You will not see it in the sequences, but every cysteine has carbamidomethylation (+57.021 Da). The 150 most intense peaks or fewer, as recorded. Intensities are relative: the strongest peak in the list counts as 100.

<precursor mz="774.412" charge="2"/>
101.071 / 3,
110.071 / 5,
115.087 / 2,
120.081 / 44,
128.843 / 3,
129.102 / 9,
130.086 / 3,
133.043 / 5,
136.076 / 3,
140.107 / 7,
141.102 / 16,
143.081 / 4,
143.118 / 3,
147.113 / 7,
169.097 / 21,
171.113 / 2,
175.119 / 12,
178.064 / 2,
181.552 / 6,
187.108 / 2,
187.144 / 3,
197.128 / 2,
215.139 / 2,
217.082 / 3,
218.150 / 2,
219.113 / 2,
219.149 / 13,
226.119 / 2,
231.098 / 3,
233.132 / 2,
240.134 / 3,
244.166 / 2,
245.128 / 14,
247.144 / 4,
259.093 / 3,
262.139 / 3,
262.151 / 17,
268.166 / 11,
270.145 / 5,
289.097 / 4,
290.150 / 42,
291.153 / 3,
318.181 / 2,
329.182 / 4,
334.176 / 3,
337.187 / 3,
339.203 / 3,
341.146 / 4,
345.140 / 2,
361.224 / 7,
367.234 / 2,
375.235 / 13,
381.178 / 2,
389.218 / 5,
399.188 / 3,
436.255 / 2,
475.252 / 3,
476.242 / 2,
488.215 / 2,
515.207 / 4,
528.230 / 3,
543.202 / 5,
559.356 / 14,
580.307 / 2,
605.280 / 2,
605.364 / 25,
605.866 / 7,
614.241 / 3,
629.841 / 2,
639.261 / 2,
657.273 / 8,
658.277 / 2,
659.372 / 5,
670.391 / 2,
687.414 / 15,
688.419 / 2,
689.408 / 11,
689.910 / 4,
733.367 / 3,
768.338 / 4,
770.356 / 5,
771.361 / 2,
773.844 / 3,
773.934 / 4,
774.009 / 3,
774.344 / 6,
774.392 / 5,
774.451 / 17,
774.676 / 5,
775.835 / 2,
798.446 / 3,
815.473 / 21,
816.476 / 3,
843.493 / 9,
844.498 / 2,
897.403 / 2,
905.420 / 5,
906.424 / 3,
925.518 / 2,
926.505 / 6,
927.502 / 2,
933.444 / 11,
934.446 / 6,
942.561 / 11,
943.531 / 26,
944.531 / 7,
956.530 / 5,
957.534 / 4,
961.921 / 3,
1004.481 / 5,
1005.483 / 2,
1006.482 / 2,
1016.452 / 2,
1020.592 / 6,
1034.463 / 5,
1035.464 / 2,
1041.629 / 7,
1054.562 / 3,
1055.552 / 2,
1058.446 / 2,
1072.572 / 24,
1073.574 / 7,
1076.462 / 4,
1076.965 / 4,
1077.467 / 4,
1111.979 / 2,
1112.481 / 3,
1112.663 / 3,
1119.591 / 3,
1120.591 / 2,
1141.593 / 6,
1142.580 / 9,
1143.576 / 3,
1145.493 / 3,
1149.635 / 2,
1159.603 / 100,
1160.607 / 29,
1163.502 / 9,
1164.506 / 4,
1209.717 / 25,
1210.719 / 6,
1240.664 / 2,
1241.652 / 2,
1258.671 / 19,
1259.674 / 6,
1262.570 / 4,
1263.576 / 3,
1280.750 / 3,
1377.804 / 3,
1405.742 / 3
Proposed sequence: AAFVSEQQQK[Propionyl]LSR
Assignment confidence: 90%
Modifications: propionylation on K10; Cleavages seen: 11 of 12; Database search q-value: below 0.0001; From protein: Integrin alpha-3 (ITGA3, P26006); Residues: 629-641; Species: Homo sapiens; Order not fixed by the main ion series: none
Assigned peaks:
ion	m/z
Imm-Q	101.071
a2	115.087
Imm-F	120.081
b2	143.081
int VS-18	169.097
y1	175.119
int VS	187.108
int SE	217.082
int AF	219.113
int FV-28	219.149
int FV	247.144
y2	262.151
b3	290.150
b3 iso1	291.153
int AFV	318.181
int FVS	334.176
int SEQ	345.140
a4	361.224
y3	375.235
b4	389.218
y4	559.356
y9(2+)	580.307
y10(2+)	629.841
y5-17	670.391
y5	687.414
y5 iso1	688.419
y6-17	798.446
y6	815.473
y6 iso1	816.476
y7-18	925.518
y7-17	926.505
y7-17 iso1	927.502
y7	943.531
y7 iso1	944.531
y8-18	1054.562
y8-17	1055.552
y8	1072.572
y8 iso1	1073.574
y9-18	1141.593
y9-17	1142.580
y9-17 iso1	1143.576
y9	1159.603
y9 iso1	1160.607
y10-18	1240.664
y10-17	1241.652
y10	1258.671
y10 iso1	1259.674
y11	1405.742

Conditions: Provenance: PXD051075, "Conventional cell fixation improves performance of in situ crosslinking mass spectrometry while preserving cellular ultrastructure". The study's record names Escherichia coli and Homo sapiens. Conditions of this sample: strain: A549; material: cells; treatment: no fixation; dose: 1 mM labeling reagent; time: 30 min labeling; medium: Ham's F-12K with 10% FBS. Protease: trypsin. How were the spectra acquired? On Orbitrap Eclipse, using HCD.